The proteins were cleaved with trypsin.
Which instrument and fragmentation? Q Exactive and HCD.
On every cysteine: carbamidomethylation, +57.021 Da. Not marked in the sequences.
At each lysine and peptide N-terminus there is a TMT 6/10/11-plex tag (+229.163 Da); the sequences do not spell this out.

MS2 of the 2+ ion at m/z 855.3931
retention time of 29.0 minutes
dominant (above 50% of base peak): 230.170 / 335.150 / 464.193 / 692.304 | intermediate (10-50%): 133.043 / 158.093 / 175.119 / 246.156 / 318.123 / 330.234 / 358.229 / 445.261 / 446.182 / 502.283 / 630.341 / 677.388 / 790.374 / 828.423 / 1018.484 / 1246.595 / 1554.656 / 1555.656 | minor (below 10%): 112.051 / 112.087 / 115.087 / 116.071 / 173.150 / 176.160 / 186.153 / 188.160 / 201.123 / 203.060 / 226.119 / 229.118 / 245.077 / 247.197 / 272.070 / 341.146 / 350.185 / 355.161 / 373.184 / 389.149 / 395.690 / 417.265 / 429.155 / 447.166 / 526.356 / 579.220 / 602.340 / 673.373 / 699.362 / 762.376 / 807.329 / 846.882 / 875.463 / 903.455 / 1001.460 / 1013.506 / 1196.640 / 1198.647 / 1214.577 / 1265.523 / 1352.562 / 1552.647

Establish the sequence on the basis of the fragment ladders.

Precursor at m/z 855.3931 and 2+, hence neutral mass 1708.772 Da.

With water plus a proton (19.018) as the starting point, the y ladder from the C-terminus reads:
y1 175.119: +156.101 = R
y2 335.150: +160.031 = C(+57.02)
y3 464.193: +129.043 = E
y4 579.220: +115.027 = D
y5 692.304: +113.084 = L/I
y6 807.329: +115.025 = D
y? 1265.523: +458.194 = a stretch that the mass alone does not identify
y? 1352.562: +87.039 = S
How far from the last y ion to MH+? 357.22 = Q with the terminal +229.16

The b ions, taken from the N-terminus, build up from a proton (1.007):
b1 358.229: +357.222 = Q with the terminal +229.16
b2 445.261: +87.032 = S
b3 502.283: +57.022 = G
b4 630.341: +128.058 = Q
b5 790.374: +160.033 = C(+57.02)
b6 903.455: +113.081 = L/I
b7 1018.484: +115.029 = D
b9 1246.595: +228.111 = a gap (could be D + L/I, or E + V, or M + P, in either order)
From the last b ion to the whole peptide (MH+, less water): 445.17 = a stretch that the mass alone does not identify

Record: peptide QSGQCLDIDECR, matched; mass 1708.771 Da, calculated. These steps cannot tell L from I.

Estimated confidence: 0.99
Peak assignments: {"imm(R-NH3)": 112.087, "imm(C(cam))": 133.043, "y_1-NH3": 158.093, "y_1": 175.119, "int LD-CO": 201.123, "int LD": 229.118, "tag ion": 230.170, "int DE": 245.077, "y_2-NH3": 318.123, "a_1": 330.234, "y_2": 335.150, "b_1": 358.229, "int CLD": 389.149, "a_2": 417.265, "b_2": 445.261, "y_3-H2O": 446.182, "y_3-NH3": 447.166, "y_3": 464.193, "b_3": 502.283, "y_4": 579.220, "b_4": 630.341, "y_5": 692.304, "a_5": 762.376, "b_5": 790.374, "y_6": 807.329, "precursor-NH3++": 846.882, "a_6": 875.463, "b_6": 903.455, "b_7-NH3": 1001.460, "b_7": 1018.484, "b_9": 1246.595, "y_10": 1265.523, "y_11": 1352.562}